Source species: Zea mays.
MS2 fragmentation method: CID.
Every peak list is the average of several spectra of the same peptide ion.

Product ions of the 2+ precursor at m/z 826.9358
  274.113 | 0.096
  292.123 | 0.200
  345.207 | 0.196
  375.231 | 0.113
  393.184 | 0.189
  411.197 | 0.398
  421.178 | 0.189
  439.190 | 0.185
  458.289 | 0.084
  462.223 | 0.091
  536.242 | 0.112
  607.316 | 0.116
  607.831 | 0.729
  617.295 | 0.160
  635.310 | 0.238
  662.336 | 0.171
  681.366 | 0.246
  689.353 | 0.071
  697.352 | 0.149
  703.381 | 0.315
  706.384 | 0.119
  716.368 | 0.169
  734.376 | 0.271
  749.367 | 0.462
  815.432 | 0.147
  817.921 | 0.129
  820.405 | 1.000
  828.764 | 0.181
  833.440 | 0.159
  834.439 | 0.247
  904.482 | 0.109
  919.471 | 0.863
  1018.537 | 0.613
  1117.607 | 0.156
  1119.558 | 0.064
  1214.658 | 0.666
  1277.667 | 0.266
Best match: FGSFPVVVASSIDTAR, confident
PTMs: none
Fragment assignments: y4 462.223 | y6 662.336 | y7 749.367 | y8 820.405 | y9 919.471 | y10 1018.537 | y11 1117.607 | y12 1214.658 | y12++ 607.831 | y13++ 681.366 | b3 292.123 | b4 439.190 | b5 536.242 | b6 635.310 | b7 734.376 | b8 833.440 | b9 904.482 | b3-H2O 274.113 | b4-H2O 421.178 | b6-H2O 617.295 | b7-H2O 716.368 | b8-H2O 815.432 | a4 411.197 | a6 607.316 | a7 706.384 | parent-H2O++ 817.921